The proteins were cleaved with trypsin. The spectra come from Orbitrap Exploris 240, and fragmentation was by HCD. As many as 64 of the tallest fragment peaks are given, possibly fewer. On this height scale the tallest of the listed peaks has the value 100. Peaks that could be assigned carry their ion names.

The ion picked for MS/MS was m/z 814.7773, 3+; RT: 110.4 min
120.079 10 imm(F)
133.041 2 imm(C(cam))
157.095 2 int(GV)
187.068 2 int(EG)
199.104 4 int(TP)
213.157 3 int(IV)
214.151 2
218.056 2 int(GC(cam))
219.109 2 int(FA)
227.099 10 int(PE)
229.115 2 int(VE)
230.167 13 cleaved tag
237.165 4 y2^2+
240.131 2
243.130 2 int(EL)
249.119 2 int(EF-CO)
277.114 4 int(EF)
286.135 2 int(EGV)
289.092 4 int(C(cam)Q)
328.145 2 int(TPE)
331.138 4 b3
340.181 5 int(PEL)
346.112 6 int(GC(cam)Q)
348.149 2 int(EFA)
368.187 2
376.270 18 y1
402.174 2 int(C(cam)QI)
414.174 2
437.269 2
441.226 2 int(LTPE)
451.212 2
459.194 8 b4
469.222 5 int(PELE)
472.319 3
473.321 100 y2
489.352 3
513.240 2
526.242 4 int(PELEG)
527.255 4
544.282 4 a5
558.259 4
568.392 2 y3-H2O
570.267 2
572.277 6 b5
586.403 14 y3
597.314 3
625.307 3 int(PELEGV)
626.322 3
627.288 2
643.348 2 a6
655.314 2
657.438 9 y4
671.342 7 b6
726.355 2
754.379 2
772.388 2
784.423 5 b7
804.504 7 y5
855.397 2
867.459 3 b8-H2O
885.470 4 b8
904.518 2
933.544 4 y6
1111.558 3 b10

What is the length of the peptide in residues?
20 residues in total.

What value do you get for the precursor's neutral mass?
Neutral mass = 3 × (m/z − 1.00728) = 2441.310 Da.

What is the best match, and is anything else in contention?
LGC(cam)QIVLTPELEGVEFALPK(tmt) [0.99]

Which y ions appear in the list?
y1, y2, y3, y4, y5 and y6.